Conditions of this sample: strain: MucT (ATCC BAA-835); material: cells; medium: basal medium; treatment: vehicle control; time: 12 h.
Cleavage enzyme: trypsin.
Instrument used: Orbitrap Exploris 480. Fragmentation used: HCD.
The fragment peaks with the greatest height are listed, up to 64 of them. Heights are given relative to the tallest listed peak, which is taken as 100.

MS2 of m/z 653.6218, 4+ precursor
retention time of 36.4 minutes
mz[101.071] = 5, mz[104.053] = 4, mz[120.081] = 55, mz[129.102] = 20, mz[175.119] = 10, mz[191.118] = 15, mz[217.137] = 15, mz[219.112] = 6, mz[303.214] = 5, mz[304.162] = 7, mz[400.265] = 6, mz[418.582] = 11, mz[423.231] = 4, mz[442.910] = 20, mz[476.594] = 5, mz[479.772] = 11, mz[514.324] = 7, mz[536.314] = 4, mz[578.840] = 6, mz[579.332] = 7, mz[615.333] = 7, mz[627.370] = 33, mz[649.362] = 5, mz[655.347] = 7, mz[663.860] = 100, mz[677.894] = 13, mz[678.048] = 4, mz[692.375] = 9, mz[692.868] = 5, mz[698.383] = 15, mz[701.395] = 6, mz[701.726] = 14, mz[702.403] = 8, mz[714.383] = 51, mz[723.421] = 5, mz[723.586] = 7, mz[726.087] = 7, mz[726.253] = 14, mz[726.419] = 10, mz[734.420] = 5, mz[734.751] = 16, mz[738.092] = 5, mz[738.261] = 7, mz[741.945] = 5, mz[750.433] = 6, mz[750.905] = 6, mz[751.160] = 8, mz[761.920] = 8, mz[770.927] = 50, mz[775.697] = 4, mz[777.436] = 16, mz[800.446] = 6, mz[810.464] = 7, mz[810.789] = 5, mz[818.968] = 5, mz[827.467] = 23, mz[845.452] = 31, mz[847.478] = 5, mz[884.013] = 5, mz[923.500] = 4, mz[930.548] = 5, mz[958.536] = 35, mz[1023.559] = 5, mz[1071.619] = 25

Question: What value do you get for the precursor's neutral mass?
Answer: 2610.458 Da, i.e. (m/z − 1.00728) × 4.

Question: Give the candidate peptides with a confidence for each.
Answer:
1. AIRDLEFLLLTPAEQAKLREER 99%

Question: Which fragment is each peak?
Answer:
101.07	imm(Q)
120.08	imm(F)
175.12	y1
304.16	y2
423.23	b7^2+
442.91	y11^3+
476.59	y12^3+
479.77	b8^2+
536.31	b9^2+
615.33	y10^2+
649.36	precursor-17^4+
655.35	y11-17^2+
663.86	y11^2+
698.38	b6
714.38	y12^2+
761.92	y13-18^2+
770.93	y13^2+
827.47	y14^2+
845.45	b7
847.48	y21^3+
884.01	y15^2+
930.55	a8
958.54	b8
1071.62	b9

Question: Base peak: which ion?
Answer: m/z 663.860, ion y11^2+, the last 11 residues (PAEQAKLREER), charge 2+.

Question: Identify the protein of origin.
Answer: Uncharacterized protein (Amuc_0495, B2UNW3), residues 344 to 365.

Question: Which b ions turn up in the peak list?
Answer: b6, b7, b8 and b9.